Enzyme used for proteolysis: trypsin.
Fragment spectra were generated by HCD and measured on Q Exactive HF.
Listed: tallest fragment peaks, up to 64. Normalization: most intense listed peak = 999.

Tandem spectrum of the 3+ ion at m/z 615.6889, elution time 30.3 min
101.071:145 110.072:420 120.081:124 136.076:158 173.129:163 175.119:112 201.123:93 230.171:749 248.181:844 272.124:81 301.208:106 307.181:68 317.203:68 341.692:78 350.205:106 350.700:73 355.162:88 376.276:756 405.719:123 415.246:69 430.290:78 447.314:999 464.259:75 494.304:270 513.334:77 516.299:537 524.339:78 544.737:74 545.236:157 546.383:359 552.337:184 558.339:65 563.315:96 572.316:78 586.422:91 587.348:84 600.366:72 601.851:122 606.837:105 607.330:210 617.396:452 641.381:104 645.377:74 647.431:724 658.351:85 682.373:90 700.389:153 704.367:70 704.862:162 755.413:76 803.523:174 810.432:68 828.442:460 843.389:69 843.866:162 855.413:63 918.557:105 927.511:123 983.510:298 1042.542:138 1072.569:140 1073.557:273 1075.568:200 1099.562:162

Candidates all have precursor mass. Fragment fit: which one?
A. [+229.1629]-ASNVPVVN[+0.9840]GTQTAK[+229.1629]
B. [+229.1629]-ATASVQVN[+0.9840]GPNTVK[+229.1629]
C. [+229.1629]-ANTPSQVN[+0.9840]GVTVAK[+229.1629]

Answer: C

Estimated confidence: confident, 99%
Annotated peaks:
m/z 447.31: y2
m/z 376.28: y1
m/z 230.17: intact tag
m/z 647.43: y4
m/z 516.30: b3
m/z 828.44: b6
m/z 546.38: y3
m/z 803.52: y6
m/z 173.13: int VT-CO
m/z 1099.56: b9
m/z 700.39: b5
m/z 101.07: imm Q
m/z 1042.54: b8
m/z 927.51: b7
m/z 301.21: b1
m/z 918.56: y7
m/z 201.12: int VT
m/z 682.37: b5-H2O
m/z 272.12: int VN[+0.9840]G
m/z 430.29: y2-NH3
m/z 415.25: b2
m/z 810.43: b6-H2O